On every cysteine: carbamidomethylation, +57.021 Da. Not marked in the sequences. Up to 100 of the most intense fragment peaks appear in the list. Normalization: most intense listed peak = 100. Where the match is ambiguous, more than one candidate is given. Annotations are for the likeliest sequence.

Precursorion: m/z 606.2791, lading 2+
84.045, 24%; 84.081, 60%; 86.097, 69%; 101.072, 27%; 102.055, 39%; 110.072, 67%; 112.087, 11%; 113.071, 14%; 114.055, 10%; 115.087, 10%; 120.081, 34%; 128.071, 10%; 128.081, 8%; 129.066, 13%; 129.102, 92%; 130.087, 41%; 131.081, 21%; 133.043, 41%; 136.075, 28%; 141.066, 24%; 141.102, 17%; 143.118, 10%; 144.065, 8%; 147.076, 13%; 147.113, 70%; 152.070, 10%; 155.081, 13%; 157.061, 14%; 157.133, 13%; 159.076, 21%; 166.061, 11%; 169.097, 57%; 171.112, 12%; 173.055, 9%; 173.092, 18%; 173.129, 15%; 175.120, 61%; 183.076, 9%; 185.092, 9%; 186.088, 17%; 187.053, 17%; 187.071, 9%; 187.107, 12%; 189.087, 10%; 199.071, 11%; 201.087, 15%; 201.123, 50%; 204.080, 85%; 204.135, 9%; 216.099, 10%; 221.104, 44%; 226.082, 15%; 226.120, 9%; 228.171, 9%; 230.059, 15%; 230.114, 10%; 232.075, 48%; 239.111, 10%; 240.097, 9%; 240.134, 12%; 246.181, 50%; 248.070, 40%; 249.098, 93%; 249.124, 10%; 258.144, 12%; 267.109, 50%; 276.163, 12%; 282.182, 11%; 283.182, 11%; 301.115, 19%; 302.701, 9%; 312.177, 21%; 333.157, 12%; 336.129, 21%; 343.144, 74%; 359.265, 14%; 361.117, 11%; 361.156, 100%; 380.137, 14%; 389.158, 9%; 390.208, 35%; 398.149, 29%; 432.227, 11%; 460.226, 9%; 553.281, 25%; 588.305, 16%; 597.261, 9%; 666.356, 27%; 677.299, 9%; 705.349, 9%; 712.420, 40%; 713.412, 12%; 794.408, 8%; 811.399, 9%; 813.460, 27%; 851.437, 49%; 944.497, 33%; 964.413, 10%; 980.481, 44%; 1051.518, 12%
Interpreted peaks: 175.120 = y1; 276.163 = y2; 390.208 = y3; 553.281 = y4; 666.356 = y5; 794.408 = y6; 851.437 = y7; 980.481 = y8; 1051.518 = y9; 232.075 = b2; 361.117 = b3; 133.043 = a1; 204.080 = a2; 84.045 = Imm-E-H2O; 86.097 = Imm-L/I; 101.072 = Imm-Q; 102.055 = Imm-E; 112.087 = Imm-R-NH3; 136.075 = Imm-Y
First choice: CAEGQLYNTR (confident)
Molecular formula: C49H78N16O18S
Backbone bonds with an ion: 9 of 9
From protein: TOG domain-containing protein (gcn-1, B3CJ34)
Residues: 754-763
Species: Caenorhabditis elegans
Order taken from the database: none

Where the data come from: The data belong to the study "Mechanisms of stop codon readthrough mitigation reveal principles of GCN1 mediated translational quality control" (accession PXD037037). Species listed for the study: Caenorhabditis elegans and Homo sapiens. For digestion, trypsin was used. Setup: Q Exactive HF, HCD.